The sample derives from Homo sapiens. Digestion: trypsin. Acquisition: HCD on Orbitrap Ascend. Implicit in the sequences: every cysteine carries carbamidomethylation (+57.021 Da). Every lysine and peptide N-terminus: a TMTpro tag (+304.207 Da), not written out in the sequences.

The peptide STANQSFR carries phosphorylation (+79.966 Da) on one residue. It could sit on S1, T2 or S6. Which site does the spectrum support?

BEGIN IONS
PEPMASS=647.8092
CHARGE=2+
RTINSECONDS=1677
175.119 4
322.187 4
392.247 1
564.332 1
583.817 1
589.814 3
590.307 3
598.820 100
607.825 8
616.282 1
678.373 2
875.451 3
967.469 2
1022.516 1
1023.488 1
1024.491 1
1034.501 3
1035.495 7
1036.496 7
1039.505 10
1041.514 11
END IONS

The site is S6, that is, STANQS(ph)FR. Compatible with b3 at 564.332 and b4 at 678.373: S6. Not compatible: T2. The fragment evidence, b1 at 392.247, b3 at 564.332 and b4 at 678.373, agrees with S6 but not with S1.

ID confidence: 0.99
Explained peaks: 175.119 (y1), 322.187 (y2), 392.247 (b1), 564.332 (b3), 598.820 (precursor-H3PO4^2+), 678.373 (b4), 875.451 (b6-H3PO4), 1022.516 (b7-H3PO4)